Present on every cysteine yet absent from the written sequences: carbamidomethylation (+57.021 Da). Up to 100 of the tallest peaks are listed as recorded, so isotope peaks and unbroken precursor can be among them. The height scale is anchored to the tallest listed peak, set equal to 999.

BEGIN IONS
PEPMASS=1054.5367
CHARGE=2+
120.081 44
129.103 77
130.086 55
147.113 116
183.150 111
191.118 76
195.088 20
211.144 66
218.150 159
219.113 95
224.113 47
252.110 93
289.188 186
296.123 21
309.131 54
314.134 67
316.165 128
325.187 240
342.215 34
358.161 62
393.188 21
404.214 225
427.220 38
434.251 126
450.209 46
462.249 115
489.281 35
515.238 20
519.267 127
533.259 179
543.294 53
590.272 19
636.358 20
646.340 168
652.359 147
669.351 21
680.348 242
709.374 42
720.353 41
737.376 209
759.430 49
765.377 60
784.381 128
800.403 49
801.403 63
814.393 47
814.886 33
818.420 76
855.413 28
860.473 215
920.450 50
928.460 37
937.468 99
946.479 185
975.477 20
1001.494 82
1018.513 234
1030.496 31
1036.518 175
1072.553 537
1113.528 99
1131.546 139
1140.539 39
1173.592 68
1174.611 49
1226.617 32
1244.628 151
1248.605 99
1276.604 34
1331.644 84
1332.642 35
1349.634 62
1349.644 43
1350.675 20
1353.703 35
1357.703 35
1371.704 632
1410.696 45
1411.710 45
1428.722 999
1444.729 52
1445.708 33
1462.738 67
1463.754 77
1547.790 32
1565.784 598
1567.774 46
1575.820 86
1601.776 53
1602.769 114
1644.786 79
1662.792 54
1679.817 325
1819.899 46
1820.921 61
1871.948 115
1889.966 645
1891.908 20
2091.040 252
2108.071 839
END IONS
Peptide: AFPINHGPTTPDTLLEDAAK 0.99
Mass error: +0.1 ppm
Bond coverage: 16 of 19
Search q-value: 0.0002
Taxon: Trichoplusia ni
Observed mass: 2107.059 Da
Order not shown by the fragments: A1-F2, P8-T9, P11-D12
Marked peaks: 147.113 y1 | 218.150 y2 | 289.188 y3 | 404.214 y4 | 533.259 y5 | 646.340 y6 | 759.430 y7 | 860.473 y8 | 1072.553 y10 | 1173.592 y11 | 1371.704 y13 | 1428.722 y14 | 1565.784 y15 | 1679.817 y16 | 1889.966 y18 | 219.113 b2 | 316.165 b3 | 543.294 b5 | 680.348 b6 | 737.376 b7 | 1036.518 b10 | 1248.605 b12 | 1349.644 b13 | 1462.738 b14 | 1575.820 b15 | 1819.899 b17 | 129.103 y1-H2O | 130.086 y1-NH3 | 1353.703 y13-H2O | 1547.790 y15-H2O | 1662.792 y16-NH3 | 1871.948 y18-H2O | 720.353 b7-NH3 | 1018.513 b10-H2O | 1331.644 b13-H2O | 1444.729 b14-H2O | 1445.708 b14-NH3 | 191.118 a2 | 652.359 a6 | 2108.071 precursor | 183.150 int. PI-CO | 195.088 int. HG | 211.144 int. PI | 224.113 int. NH-CO | 252.110 int. NH | 296.123 int. TPD-H2O | 309.131 int. NHG | 314.134 int. TPD | 325.187 int. PIN | 358.161 int. LED | 393.188 int. HGPT | 427.220 int. PDTL | 462.249 int. PINH | 519.267 int. PINHG | 669.351 int. PDTLLE | 120.081 F immonium | 1332.642 b13-H2O+i | 1463.754 b14+i

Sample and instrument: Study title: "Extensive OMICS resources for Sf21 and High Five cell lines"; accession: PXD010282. Species listed for the study: Spodoptera frugiperda and Trichoplusia ni. Cleavage enzyme: trypsin. Charge deconvolution was applied to those fragments whose charge was readable.